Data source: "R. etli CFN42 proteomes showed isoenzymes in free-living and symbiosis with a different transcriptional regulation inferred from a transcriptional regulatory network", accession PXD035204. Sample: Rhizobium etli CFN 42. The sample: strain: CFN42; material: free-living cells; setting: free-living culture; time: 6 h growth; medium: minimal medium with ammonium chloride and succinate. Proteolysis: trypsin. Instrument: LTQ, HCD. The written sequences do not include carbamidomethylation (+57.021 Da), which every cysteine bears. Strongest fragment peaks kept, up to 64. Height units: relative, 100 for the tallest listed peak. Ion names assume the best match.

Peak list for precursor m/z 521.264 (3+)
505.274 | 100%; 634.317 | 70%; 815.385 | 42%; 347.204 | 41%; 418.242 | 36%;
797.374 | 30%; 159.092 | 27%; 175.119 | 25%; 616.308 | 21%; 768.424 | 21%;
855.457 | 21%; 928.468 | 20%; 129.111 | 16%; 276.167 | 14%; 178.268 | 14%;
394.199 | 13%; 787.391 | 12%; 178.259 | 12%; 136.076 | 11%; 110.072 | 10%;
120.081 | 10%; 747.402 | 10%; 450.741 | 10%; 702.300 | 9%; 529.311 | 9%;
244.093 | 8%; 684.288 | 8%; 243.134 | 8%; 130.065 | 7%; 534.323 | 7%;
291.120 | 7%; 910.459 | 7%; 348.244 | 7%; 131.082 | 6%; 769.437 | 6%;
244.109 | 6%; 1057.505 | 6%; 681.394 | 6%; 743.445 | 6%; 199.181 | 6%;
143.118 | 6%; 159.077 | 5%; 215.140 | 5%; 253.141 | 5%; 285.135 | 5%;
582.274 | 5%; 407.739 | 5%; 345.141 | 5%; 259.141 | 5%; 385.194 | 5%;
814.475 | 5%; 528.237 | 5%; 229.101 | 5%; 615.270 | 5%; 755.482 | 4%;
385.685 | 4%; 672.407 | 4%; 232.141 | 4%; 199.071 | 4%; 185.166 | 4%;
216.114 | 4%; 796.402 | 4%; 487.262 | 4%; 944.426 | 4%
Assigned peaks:
175.12	y(1)+ +R
276.17	y(2)+ +T
347.20	y(3)+ +A
418.24	y(4)+ +A
505.27	y(5)+ +S
253.14	y(5)++
634.32	y(6)+ +E
747.40	y(7)+ +L
244.11	b(2)+ +GW
528.24	b(4)+ +FH
615.27	b(5)+ +S
702.30	b(6)+ +S
815.39	b(7)+ +L
928.47	b(8)+ +L
1057.51	b(9)+ +E
259.14	y(2)-NH3+
487.26	y(5)-H2O+
616.31	y(6)-H2O+
684.29	b(6)-H2O+
797.37	b(7)-H2O+
910.46	b(8)-H2O+
216.11	a(2)+
787.39	a(7)+
131.08	internal SA-CO
159.08	internal SA
215.14	internal LE-CO
243.13	internal LE
285.14	internal FH
110.07	Imm-H
120.08	Imm-F
159.09	Imm-W
Hits:
* GWFHSSLLESAATR (99%)
Elemental formula: C70H104N20O21
Cleavages seen: 11 of 13
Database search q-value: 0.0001
Source protein: Isoleucine--tRNA ligase (ileS, Q2KBZ3)
Location: 608-621
Neutral mass: 1560.770 Da